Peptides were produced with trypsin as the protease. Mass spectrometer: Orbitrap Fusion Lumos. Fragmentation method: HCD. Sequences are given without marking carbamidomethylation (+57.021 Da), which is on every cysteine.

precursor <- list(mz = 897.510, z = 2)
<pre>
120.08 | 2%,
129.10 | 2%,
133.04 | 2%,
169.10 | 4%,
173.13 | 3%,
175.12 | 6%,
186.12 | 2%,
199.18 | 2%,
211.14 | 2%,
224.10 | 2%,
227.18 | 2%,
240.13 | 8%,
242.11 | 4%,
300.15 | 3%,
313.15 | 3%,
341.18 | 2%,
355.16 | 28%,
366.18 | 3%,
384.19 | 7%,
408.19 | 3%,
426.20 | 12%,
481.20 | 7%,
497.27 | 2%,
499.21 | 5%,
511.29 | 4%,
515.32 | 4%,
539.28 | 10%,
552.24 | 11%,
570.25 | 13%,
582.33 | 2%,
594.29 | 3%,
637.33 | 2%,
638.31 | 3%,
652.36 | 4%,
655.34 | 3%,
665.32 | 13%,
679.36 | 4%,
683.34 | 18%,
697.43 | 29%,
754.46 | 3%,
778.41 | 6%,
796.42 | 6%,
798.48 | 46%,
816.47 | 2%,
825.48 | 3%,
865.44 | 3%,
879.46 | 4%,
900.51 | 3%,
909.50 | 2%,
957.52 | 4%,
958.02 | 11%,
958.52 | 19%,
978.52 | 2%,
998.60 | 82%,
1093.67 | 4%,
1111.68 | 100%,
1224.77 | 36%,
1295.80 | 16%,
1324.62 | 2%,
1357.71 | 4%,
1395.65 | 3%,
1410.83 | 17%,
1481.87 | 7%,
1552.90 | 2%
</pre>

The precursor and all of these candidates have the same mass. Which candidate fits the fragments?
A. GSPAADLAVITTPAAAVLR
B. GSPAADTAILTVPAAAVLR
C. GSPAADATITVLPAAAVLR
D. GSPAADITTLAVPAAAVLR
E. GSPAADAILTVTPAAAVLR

Best fit: E

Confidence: secure
Peak labels: y1 at 175.12 | y7 at 697.43 | y8 at 798.48 | y10 at 998.60 | y11 at 1111.68 | y12 at 1224.77 | y13 at 1295.80 | y14 at 1410.83 | y15 at 1481.87 | y16 at 1552.90 | y17++ at 825.48 | b3 at 242.11 | b4 at 313.15 | b5 at 384.19 | b6 at 499.21 | b7 at 570.25 | b8 at 683.34 | b9 at 796.42 | y11-H2O at 1093.67 | y17-H2O++ at 816.47 | b3-H2O at 224.10 | b5-H2O at 366.18 | b6-H2O at 481.20 | b7-H2O at 552.24 | b8-H2O at 665.32 | b9-H2O at 778.41 | b10-H2O at 879.46 | b11-H2O at 978.52 | a8 at 655.34 | int(PA) at 169.10 | int(IL-CO) at 199.18 | int(IL) at 227.18 | int(PAA) at 240.13 | int(DAI) at 300.15 | int(TPAA) at 341.18 | int(PAAD) at 355.16 | int(PAADA) at 426.20 | int(PAADAI) at 539.28